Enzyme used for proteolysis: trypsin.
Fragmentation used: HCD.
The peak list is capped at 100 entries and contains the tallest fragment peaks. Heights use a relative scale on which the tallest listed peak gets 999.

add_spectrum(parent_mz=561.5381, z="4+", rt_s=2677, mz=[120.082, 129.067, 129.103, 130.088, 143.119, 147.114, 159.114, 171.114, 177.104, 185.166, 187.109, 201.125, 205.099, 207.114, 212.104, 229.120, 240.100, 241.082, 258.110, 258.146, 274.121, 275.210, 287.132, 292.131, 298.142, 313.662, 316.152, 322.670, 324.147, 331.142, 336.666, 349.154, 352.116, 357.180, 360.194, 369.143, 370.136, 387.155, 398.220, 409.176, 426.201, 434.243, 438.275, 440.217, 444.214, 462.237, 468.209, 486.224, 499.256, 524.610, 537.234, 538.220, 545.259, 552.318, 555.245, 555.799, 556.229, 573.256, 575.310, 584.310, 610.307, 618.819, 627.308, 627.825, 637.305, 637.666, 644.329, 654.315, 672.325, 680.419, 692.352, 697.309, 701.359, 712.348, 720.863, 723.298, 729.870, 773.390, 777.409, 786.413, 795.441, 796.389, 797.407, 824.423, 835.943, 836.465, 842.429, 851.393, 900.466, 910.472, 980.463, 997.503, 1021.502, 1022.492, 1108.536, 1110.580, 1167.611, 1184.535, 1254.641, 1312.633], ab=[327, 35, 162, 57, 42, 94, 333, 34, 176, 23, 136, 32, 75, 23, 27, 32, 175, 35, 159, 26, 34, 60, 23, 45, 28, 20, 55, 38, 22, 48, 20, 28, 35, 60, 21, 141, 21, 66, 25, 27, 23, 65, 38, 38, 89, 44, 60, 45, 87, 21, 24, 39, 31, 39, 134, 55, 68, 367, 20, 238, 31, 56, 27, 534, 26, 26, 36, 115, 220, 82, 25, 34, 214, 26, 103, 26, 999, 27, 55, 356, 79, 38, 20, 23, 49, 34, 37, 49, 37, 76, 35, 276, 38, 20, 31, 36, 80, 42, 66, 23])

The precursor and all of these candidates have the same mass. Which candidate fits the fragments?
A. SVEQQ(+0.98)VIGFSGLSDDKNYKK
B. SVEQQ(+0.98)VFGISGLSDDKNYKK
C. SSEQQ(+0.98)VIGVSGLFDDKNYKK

Option A, SVEQQ(+0.98)VIGFSGLSDDKNYKK. Matching b and y ions: 28 for A, 25 for B and 8 for C.

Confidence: very high, 99%
What each peak is:
  729.870 y13(2+)
  627.825 y11(2+)
  573.256 b5
  786.413 y14(2+)
  159.114 a2
  120.082 imm F
  997.503 y8
  584.310 y10(2+)
  672.325 b6
  701.359 y12(2+)
  177.104 int(GF-CO)
  240.100 int(EQ-H2O)
  129.103 y1-H2O
  258.110 int(EQ)
  369.143 int(EQQ(+0.98)-H2O)
  187.109 b2
  555.245 b5-H2O
  654.315 b6-H2O
  720.863 y13-H2O(2+)
  147.114 y1
  444.214 b4
  499.256 y8(2+)
  680.419 y5
  1167.611 y10
  795.441 y6
  910.472 y7
  205.099 int(GF)
  556.229 b5-NH3
  1254.641 y11
  387.155 int(EQQ(+0.98))
  357.180 int(VEQ)
  275.210 y2
  130.088 y1-NH3
  618.819 y11-H2O(2+)
  555.799 y9(2+)
  316.152 b3
  777.409 y14-H2O(2+)
  835.943 y15(2+)
  292.131 int(GFS)
  486.224 int(VEQQ(+0.98))
  143.119 int(IG-CO)
  552.318 y4
  438.275 y3
  842.429 b8
  900.466 y16(2+)
  1110.580 y9
  644.329 a6
  274.121 int(GFS-H2O)
  171.114 int(IG)
  229.120 int(VE)
  201.125 int(LS)
  545.259 a5
  349.154 int(GFSG)
  298.142 b3-H2O
  258.146 int(SGL)
  692.352 y12-H2O(2+)
  398.220 y6(2+)
  824.423 b8-H2O
  426.201 b4-H2O
  524.610 y14(3+)